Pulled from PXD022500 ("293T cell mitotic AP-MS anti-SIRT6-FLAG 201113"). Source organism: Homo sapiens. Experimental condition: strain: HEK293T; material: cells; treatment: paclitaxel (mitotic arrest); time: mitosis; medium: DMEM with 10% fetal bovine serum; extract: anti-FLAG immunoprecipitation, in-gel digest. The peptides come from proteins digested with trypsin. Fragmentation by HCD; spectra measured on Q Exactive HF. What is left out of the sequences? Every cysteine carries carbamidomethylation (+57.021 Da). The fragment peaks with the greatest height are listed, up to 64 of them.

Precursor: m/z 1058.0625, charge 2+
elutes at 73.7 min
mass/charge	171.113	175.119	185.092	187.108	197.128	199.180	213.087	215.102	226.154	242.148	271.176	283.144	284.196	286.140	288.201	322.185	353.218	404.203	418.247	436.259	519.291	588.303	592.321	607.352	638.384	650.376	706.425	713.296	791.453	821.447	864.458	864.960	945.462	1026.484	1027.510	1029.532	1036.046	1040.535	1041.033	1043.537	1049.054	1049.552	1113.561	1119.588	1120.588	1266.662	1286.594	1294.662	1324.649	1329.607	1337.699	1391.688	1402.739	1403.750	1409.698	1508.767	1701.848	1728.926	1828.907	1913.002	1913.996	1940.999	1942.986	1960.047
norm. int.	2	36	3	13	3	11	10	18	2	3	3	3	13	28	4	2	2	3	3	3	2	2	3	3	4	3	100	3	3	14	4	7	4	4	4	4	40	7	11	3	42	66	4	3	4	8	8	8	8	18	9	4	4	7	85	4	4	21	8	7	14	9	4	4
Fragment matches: no assignments
Peptide: not identified
Observed mass: 2114.110 Da